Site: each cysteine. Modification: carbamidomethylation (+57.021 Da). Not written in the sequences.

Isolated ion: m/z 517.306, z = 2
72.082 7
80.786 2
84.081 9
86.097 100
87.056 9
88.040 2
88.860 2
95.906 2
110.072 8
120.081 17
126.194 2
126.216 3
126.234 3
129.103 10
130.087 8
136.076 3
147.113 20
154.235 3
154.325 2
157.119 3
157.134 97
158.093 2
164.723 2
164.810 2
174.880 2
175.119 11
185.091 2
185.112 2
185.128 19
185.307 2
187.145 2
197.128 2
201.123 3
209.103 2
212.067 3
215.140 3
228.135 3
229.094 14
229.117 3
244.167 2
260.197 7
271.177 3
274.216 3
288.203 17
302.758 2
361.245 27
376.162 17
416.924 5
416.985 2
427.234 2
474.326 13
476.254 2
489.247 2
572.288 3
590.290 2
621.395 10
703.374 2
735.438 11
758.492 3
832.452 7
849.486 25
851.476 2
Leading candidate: ALNNFITLK
Confidence: very strong
Runners-up: none in contention
PTMs: none
Molecular formula: C48H80N12O13
Theoretical neutral mass: 1032.5968 Da
Bonds covered: 7 of 8
Source protein: Bifunctional phosphoribosylaminoimidazole carboxylase/phosphoribosylaminoimidazole succinocarboxamide synthetase (Paics, Q9I7S8)
Location: 409-417
Measured neutral mass: 1032.597 Da
Matched peaks: 84.081 = imm(K-NH3) | 86.097 = imm(L/I) | 87.056 = imm(N) | 120.081 = imm(F) | 129.103 = y1-H2O | 130.087 = y1-NH3 | 147.113 = y1 | 157.134 = a2 | 185.128 = b2 | 187.145 = internal IT-CO | 197.128 = internal IT-H2O | 215.140 = internal IT | 228.135 = internal LN | 229.094 = internal NN | 260.197 = y2 | 271.177 = a3 | 361.245 = y3 | 376.162 = internal NNF | 474.326 = y4 | 476.254 = internal NFIT | 489.247 = internal LNNF | 621.395 = y5 | 735.438 = y6 | 832.452 = y7-NH3 | 849.486 = y7

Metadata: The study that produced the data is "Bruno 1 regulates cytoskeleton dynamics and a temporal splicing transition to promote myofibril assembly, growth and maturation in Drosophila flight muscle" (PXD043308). The sample comes from Drosophila melanogaster. Conditions of this sample: material: flight muscle. The digestion used trypsin. The spectra come from Q Exactive HF, and fragmentation was by HCD.